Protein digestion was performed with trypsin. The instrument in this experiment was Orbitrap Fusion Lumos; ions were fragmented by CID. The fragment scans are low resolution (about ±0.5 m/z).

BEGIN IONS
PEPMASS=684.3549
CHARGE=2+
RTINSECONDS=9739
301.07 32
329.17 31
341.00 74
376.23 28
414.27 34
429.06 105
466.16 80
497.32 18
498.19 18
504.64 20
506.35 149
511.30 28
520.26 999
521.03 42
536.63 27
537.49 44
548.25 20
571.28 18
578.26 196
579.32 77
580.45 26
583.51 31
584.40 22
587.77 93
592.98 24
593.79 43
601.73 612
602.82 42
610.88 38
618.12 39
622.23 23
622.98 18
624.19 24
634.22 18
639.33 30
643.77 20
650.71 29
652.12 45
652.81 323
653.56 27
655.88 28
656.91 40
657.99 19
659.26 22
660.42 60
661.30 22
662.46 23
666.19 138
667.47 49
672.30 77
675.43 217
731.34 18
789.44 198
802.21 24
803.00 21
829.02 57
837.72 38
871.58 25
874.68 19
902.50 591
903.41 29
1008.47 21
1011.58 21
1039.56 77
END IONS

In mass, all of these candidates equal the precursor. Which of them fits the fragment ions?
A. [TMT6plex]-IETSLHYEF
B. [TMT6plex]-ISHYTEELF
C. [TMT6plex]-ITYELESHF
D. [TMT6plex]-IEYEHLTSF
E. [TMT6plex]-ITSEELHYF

E, namely [TMT6plex]-ITSEELHYF. b and y ions with a match: 3 for A, 2 for B, 1 for C, 1 for D and 10 for E.

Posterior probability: 98%
Fragment matches: [(329.17, "y2"), (466.16, "y3"), (520.26, "b7^2+"), (601.73, "b8^2+"), (660.42, "b4"), (661.30, "b4 M+1"), (675.43, "p-H2O^2+"), (789.44, "b5"), (902.50, "b6"), (903.41, "b6 M+1"), (1011.58, "a7"), (1039.56, "b7")]